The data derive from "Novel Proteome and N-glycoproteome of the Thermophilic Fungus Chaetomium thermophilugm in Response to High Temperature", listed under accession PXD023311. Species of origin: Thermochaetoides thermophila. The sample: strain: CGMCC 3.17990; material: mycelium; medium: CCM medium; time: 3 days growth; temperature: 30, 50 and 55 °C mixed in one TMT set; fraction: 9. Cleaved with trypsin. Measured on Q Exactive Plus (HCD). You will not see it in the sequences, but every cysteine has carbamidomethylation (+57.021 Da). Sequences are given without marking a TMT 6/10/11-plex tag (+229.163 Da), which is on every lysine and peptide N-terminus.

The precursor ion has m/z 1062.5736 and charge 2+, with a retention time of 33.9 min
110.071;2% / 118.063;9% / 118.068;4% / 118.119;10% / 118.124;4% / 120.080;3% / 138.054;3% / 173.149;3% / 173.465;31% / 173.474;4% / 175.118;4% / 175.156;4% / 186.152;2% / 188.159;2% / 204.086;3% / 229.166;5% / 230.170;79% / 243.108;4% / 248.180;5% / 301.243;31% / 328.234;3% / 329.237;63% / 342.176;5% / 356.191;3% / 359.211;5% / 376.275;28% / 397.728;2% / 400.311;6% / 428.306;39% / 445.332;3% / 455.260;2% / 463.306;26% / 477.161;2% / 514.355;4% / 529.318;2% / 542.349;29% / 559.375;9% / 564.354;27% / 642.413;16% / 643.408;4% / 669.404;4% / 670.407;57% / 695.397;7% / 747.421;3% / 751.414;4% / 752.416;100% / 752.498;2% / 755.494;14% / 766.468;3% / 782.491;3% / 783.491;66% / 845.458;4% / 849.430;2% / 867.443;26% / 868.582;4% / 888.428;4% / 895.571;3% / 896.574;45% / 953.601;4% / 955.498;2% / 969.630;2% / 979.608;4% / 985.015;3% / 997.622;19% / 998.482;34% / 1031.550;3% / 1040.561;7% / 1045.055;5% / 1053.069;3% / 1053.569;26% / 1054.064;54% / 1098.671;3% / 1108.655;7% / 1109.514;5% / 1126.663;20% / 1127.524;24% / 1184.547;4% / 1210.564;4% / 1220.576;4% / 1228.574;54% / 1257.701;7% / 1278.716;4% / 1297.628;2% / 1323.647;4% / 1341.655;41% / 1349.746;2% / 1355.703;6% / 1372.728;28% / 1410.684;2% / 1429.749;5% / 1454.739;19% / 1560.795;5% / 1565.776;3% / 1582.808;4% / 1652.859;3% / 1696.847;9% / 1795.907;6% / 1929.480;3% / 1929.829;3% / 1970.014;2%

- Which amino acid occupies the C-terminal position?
  K (lysine).

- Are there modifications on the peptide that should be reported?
  None to report.

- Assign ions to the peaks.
  752.416 (y(5)); 230.170 (tag ion); 783.491 (b(5)); 329.237 (b(1)); 670.407 (b(4)); 1054.064 (precursor-NH3^2); 1228.574 (y(9)); 896.574 (b(6)); 1341.655 (y(10)); 428.306 (b(2)); 998.482 (y(7)); 301.243 (a(1)); 542.349 (b(3)); 376.275 (y(1)); 1372.728 (b(10)); 564.354 (y(3)); 1053.569 (precursor-H2O^2); 867.443 (y(6)); 463.306 (y(2)); 1127.524 (y(8)); 1126.663 (b(8)); 1454.739 (y(11)); 997.622 (b(7)); 642.413 (a(4)); 755.494 (a(5)); 1696.847 (y(13)); 1108.655 (b(8)-H2O); 1257.701 (b(9)); 695.397 (y(4)); 400.311 (a(2)); 1355.703 (b(10)-NH3); 1795.907 (y(14)); 1429.749 (b(11)); 1560.795 (b(12)); 1109.514 (y(8)-H2O); 342.176 (int VNQ); 868.582 (a(6)); 514.355 (a(3)); 1210.564 (y(9)-H2O); 1582.808 (y(12)); 979.608 (b(7)-H2O); 243.108 (int NQ); 1323.647 (y(10)-H2O); 356.191 (int NQL); 1098.671 (a(8)); 1565.776 (y(12)-NH3); 766.468 (b(5)-NH3); 969.630 (a(7)); 477.161 (int TEMD); 455.260 (int VNQL); 849.430 (y(6)-H2O)

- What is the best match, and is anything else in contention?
  VVNQLLTEMDGMTSK
Probability correct: 0.99
Other contenders: none

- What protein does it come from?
  Putative cell division control protein (CTHT_0027280, G0S6Y2, Chaetomium thermophilum), residues 617 to 631.

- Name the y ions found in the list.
  y1, y2, y3, y4, y5, y6, y7, y8, y9, y10, y11, y12, y13 and y14.

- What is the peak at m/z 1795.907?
  m/z 1795.907 represents y(14), namely the last 14 residues (VNQLLTEMDGMTSK), charge 1+.

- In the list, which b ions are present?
  b1, b2, b3, b4, b5, b6, b7, b8, b9, b10, b11 and b12.